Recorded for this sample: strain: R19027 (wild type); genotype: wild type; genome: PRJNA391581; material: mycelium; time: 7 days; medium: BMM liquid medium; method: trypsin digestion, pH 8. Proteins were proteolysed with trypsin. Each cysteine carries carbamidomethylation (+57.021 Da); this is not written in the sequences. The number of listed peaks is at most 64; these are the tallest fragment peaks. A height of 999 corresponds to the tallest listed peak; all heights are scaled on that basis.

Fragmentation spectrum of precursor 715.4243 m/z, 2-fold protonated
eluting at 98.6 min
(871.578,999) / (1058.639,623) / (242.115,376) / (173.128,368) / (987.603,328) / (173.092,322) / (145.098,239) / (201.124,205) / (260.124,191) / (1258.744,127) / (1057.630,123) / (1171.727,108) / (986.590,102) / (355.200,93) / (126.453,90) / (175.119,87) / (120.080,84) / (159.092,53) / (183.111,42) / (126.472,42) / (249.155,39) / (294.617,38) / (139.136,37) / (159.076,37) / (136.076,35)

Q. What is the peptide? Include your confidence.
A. TASIADPFLLLIR (confident, 99%)

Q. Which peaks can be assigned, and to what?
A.
y7: 871.578
b3-H2O: 242.115
internal-SI-CO: 173.128
b2: 173.092
a2: 145.098
internal-SI: 201.124
b3: 260.124
y9: 1057.630
y8: 986.590
b4-H2O: 355.200
y1: 175.119
imm(F): 120.080
internal-SI-H2O: 183.111
internal-AS: 159.076